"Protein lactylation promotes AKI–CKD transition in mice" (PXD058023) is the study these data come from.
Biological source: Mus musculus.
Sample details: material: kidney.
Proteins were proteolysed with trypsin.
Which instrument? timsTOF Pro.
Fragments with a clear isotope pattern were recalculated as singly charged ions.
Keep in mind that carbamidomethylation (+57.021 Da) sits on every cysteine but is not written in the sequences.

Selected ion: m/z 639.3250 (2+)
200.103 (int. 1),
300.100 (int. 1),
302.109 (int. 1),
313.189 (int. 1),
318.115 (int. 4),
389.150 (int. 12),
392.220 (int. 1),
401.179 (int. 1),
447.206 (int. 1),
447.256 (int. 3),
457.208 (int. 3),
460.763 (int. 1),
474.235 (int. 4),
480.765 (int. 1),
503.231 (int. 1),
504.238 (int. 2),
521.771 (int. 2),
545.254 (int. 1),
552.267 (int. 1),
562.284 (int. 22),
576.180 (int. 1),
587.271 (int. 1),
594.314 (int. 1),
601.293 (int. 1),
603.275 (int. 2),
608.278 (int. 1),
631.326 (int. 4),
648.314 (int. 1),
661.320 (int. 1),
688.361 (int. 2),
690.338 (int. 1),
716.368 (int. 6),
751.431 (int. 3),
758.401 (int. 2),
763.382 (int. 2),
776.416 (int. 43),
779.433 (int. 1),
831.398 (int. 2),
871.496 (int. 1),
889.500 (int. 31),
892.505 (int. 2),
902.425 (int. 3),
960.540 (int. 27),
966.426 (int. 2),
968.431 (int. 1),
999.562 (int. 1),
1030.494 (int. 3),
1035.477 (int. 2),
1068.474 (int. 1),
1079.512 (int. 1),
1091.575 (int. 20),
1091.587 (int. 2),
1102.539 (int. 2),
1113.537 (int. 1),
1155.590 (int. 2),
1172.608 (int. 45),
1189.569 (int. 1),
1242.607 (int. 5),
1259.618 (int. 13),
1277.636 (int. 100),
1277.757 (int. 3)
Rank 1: GEMAIK[hydroxyisobutyryl]DAQTK
How sure: strong
Alternative assignments: none
Modified residues: hydroxyisobutyrylation on K6
Chemical formula: C53H92N14O20S
Calculated monoisotopic mass: 1276.6333 Da
Matched intensity: 69%
Bond coverage: 8 of 10
Protein: Keratin, type II cytoskeletal 8 (Krt8, P11679)
Position in protein: 348-358
Measured neutral mass: 1276.635 Da
Interpreted peaks: 200.103 internal AQ | 300.100 b3-18 | 318.115 b3 | 389.150 b4 | 447.256 y4 | 480.765 y8(2+) | 545.254 y5-17 | 562.284 y5 | 716.368 b6 | 758.401 y6-18 | 776.416 y6 | 831.398 b7 | 871.496 y7-18 | 889.500 y7 | 902.425 b8 | 960.540 y8 | 1030.494 b9 | 1091.575 y9 | 1113.537 b10-18 | 1277.636 p